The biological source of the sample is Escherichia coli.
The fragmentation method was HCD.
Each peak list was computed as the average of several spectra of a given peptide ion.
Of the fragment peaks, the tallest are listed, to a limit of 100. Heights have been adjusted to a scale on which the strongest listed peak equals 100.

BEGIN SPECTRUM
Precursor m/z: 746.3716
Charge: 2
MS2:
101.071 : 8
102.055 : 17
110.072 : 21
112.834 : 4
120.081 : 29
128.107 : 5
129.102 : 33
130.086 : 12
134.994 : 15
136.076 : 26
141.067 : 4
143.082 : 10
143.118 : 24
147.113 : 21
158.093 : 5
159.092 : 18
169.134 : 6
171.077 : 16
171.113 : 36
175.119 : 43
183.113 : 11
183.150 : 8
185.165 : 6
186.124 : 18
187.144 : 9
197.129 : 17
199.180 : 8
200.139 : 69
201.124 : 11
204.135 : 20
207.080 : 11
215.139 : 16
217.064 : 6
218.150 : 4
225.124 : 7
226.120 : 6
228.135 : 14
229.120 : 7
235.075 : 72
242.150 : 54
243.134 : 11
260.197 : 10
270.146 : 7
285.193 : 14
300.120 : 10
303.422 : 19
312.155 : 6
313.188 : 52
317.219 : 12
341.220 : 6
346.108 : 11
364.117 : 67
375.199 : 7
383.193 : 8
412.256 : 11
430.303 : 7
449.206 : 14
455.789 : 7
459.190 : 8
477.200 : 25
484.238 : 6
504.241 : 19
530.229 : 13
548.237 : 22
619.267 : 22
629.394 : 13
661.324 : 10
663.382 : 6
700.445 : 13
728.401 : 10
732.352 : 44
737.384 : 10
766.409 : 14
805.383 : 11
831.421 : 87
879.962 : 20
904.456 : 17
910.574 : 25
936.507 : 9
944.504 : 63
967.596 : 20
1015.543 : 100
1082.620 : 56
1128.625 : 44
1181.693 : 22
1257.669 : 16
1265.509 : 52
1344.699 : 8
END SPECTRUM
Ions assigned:
175.119: y1 +R
375.199: y3 +AE
504.241: y4 +E
619.267: y5 +D
732.352: y6 +L
831.421: y7 +V
944.504: y8 +I
1015.543: y9 +A
1128.625: y10 +I
1257.669: y11 +E
1344.699: y12 +S
235.075: b2 +M(ox)S
364.117: b3 +E
477.200: b4 +I
548.237: b5 +A
661.324: b6 +I
158.093: y1-NH3
171.077: b2-CH4SO
217.064: b2-H2O
300.120: b3-CH4SO
346.108: b3-H2O
459.190: b4-H2O
484.238: b5-CH4SO
530.229: b5-H2O
207.080: a2
449.206: a4
102.055: Imm-E
Call: M(ox)SEIAIVLDEAER
Est. probability: 99%
Mods: oxidation on M1
Elemental formula: C62H106N16O24S
Monoisotopic mass: 1490.7287 Da
Matched intensity: 43%
Bond coverage: 11 of 12
Taxon: Escherichia coli